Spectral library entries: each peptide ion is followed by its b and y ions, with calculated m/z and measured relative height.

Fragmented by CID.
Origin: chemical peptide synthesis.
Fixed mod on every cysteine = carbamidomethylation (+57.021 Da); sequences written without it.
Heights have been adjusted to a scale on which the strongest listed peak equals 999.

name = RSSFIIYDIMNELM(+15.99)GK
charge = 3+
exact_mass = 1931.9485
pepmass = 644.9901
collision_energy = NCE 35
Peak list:
204.13:123 "y2"
232.63:2 "y4^2+"
244.14:58 "b2"
296.17:7 "b5^2+"
297.15:6 "y5^2+"
331.17:9 "b3"
351.17:219 "y3"
354.17:25 "y6^2+"
419.69:96 "y7^2+"
434.24:31 "b7^2+"
464.25:243 "y4"
476.24:79 "y8^2+"
478.24:59 "b4"
491.75:101 "b8^2+"
533.75:42 "y9^2+"
591.32:282 "b5"
593.30:166 "y5"
613.82:297 "b10^2+"
615.28:315 "y10^2+"
670.84:44 "b11^2+"
704.41:370 "b6"
707.34:967 "y6"
728.36:23 "y12^2+"
735.36:427 "b12^2+"
791.90:199 "b13^2+"
801.90:61 "y13^2+"
838.38:519 "y7"
845.41:287 "y14^2+"
865.42:999 "b14^2+"
867.47:222 "b7"
893.93:64 "b15^2+"
951.46:72 "y8"
982.50:295 "b8"
1066.49:81 "y9"
1095.58:155 "b9"
1226.62:20 "b10"
1229.55:24 "y10"
1340.67:4 "b11"
1342.64:6 "y11"
1469.71:4 "b12"
1582.79:1 "b13"

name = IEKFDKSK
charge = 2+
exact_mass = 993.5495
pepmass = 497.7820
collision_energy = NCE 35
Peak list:
147.11:130 "y1"
234.14:163 "y2"
239.14:8 "y4^2+"
243.13:393 "b2"
317.17:7 "b5^2+"
362.24:433 "y3"
371.23:66 "b3"
376.72:651 "y6^2+"
381.21:30 "b6^2+"
441.24:575 "y7^2+"
477.27:323 "y4"
518.30:211 "b4"
624.34:905 "y5"
633.32:631 "b5"
752.43:999 "y6"
761.42:279 "b6"
848.45:372 "b7"
881.47:88 "y7"

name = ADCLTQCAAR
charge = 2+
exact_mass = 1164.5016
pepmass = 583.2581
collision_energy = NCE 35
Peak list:
175.12:67 "y1"
187.07:17 "b2"
246.16:167 "y2"
303.14:7 "y5^2+"
317.19:99 "y3"
347.10:251 "b3"
353.67:6 "y6^2+"
410.21:1 "y7^2+"
460.19:229 "b4"
477.22:490 "y4"
490.23:977 "y8^2+"
547.74:51 "y9^2+"
561.23:360 "b5"
605.28:480 "y5"
689.29:204 "b6"
706.33:999 "y6"
819.41:292 "y7"
849.32:58 "b7"
920.36:139 "b8"
979.44:52 "y8"
991.40:146 "b9"

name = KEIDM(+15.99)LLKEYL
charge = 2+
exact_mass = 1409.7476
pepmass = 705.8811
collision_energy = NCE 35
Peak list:
258.14:35 "b2"
295.17:123 "y2"
317.15:4 "b5^2+"
333.20:2 "y5^2+"
371.23:65 "b3"
424.21:22 "y3"
430.23:5 "b7^2+"
463.26:6 "y7^2+"
486.26:304 "b4"
494.28:25 "b8^2+"
552.30:224 "y4"
558.80:300 "b9^2+"
577.31:6 "y9^2+"
633.29:48 "b5"
640.33:999 "b10^2+"
665.39:195 "y5"
746.38:107 "b6"
778.47:44 "y6"
859.46:511 "b7"
925.51:273 "y7"
987.55:250 "b8"
1040.53:46 "y8"
1116.60:119 "b9"
1153.62:66 "y9"
1279.66:8 "b10"
1282.66:97 "y10"

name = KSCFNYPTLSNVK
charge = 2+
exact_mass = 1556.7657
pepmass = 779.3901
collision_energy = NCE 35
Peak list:
246.18:24 "y2"
331.20:6 "y6^2+"
360.22:48 "y3"
376.16:22 "b3"
400.67:8 "b6^2+"
447.26:171 "y4"
449.20:6 "b7^2+"
461.26:13 "y8^2+"
499.72:13 "b8^2+"
518.28:16 "y9^2+"
523.23:44 "b4"
556.27:28 "b9^2+"
560.34:65 "y5"
599.78:37 "b10^2+"
637.28:94 "b5"
656.80:785 "b11^2+"
661.39:64 "y6"
671.83:25 "y11^2+"
706.34:191 "b12^2+"
715.34:135 "y12^2+"
758.44:999 "y7"
800.34:290 "b6"
897.39:39 "b7"
921.50:323 "y8"
998.44:90 "b8"
1035.55:262 "y9"
1111.52:169 "b9"
1182.62:186 "y10"
1198.56:90 "b10"
1312.60:116 "b11"
1342.65:131 "y11"
1411.67:184 "b12"
1429.68:306 "y12"

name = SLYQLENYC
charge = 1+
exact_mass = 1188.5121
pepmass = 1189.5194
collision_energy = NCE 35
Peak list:
342.11:3 "y2"
364.19:3 "b3"
456.15:8 "y3"
492.25:25 "b4"
585.20:27 "y4"
605.33:84 "b5"
698.28:85 "y5"
734.37:126 "b6"
826.34:76 "y6"
848.41:157 "b7"
989.40:132 "y7"
1011.48:999 "b8"
1102.49:2 "y8"

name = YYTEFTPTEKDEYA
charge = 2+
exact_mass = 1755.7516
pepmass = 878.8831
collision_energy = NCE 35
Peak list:
253.12:32 "y2"
327.13:42 "b2"
382.16:14 "y3"
428.18:43 "b3"
428.19:43 "y7^2+"
497.19:11 "y4"
527.24:19 "y9^2+"
557.22:59 "b4"
625.28:119 "y5"
665.30:20 "y11^2+"
688.31:83 "b11^2+"
704.29:141 "b5"
715.82:93 "y12^2+"
752.83:388 "b12^2+"
754.33:53 "y6"
797.35:31 "y13^2+"
805.34:231 "b6"
834.36:999 "b13^2+"
855.37:32 "y7"
902.39:9 "b7"
952.43:832 "y8"
1003.44:21 "b8"
1053.47:428 "y9"
1132.48:74 "b9"
1200.54:151 "y10"
1260.58:39 "b10"
1329.58:72 "y11"
1375.61:45 "b11"
1430.63:104 "y12"
1504.65:426 "b12"
1593.70:4 "y13"
1667.71:2 "b13"

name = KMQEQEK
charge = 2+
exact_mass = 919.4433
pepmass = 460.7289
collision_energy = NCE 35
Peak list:
147.11:247 "y1"
259.13:92 "b4^2+"
260.14:220 "b2"
267.13:35 "y4^2+"
276.16:407 "y2"
323.15:70 "b5^2+"
331.16:53 "y5^2+"
387.68:342 "b6^2+"
388.20:999 "b3"
396.68:310 "y6^2+"
404.21:273 "y3"
517.24:75 "b4"
533.26:104 "y4"
645.30:112 "b5"
661.32:124 "y5"
774.35:286 "b6"
792.36:246 "y6"

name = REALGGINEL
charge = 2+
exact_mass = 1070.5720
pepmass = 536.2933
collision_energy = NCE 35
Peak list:
261.14:19 "y2"
264.15:1 "b5^2+"
286.15:9 "b2"
349.20:13 "b7^2+"
357.19:59 "b3"
375.19:93 "y3"
406.22:31 "b8^2+"
470.75:999 "b9^2+"
488.27:14 "y4"
527.29:102 "b5"
545.29:8 "y5"
584.32:44 "b6"
602.31:59 "y6"
697.40:290 "b7"
715.40:33 "y7"
786.44:7 "y8"
811.44:106 "b8"
915.48:1 "y9"
940.48:74 "b9"

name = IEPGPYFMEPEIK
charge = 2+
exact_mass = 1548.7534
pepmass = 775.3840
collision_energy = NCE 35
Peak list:
243.13:3 "b2"
260.20:3 "y2"
340.19:1 "b3"
373.69:1 "y6^2+"
389.24:1 "y3"
397.21:1 "b4"
486.29:11 "y4"
494.26:1 "b5"
577.28:9 "y9^2+"
605.79:1 "y10^2+"
615.33:5 "y5"
654.32:999 "y11^2+"
657.32:4 "b6"
718.84:9 "y12^2+"
746.38:8 "y6"
804.39:3 "b7"
893.44:7 "y7"
935.43:2 "b8"
1056.51:1 "y8"
1064.48:8 "b9"
1153.56:8 "y9"
1161.53:3 "b10"
1210.58:3 "y10"
1290.57:2 "b11"
1307.63:32 "y11"
1403.66:3 "b12"
1436.68:1 "y12"